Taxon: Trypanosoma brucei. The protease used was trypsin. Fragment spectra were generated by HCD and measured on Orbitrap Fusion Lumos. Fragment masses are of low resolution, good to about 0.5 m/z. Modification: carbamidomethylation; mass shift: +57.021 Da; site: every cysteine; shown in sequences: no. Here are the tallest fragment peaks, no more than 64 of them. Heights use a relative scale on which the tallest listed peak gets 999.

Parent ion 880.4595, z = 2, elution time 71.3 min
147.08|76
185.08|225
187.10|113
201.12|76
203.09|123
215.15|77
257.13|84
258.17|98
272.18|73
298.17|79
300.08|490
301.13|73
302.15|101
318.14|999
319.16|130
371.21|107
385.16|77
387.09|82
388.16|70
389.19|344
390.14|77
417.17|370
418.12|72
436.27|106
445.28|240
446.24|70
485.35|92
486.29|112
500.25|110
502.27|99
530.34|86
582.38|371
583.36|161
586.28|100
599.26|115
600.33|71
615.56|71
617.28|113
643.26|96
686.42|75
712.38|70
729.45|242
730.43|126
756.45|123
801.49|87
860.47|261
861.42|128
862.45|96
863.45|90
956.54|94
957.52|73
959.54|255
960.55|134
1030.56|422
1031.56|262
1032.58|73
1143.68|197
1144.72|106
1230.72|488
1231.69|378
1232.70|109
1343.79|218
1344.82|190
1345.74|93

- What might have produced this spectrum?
  DSDVLSLAVMFHGLQK
Match confidence: 99%
Runners-up: none

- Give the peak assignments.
  147.08 (y1) | 445.28 (y4) | 582.38 (y5) | 729.45 (y6) | 860.47 (y7) | 959.54 (y8) | 1030.56 (y9) | 1143.68 (y10) | 1230.72 (y11) | 1343.79 (y12) | 203.09 (b2) | 318.14 (b3) | 417.17 (b4) | 530.34 (b5) | 617.28 (b6) | 730.43 (b7) | 801.49 (b8) | 1031.56 (b10) | 257.13 (y2-H2O) | 258.17 (y2-NH3) | 371.21 (y3-NH3) | 185.08 (b2-H2O) | 300.08 (b3-H2O) | 599.26 (b6-H2O) | 389.19 (a4) | 502.27 (a5) | 418.12 (b4 isotope) | 446.24 (y4 isotope) | 583.36 (y5 isotope) | 861.42 (y7 isotope) | 960.55 (y8 isotope) | 1032.58 (b10 isotope) | 1144.72 (y10 isotope) | 1231.69 (y11 isotope) | 1344.82 (y12 isotope)

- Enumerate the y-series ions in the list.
  y1, y4, y5, y6, y7, y8, y9, y10, y11 and y12.

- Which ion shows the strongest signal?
  That peak, m/z 318.14, is b3: the first 3 residues (DSD), charge 1+.

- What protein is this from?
  Uncharacterized protein (Tb08.10K10.250, Q57YT8), residues 829 to 844.

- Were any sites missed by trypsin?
  No missed sites.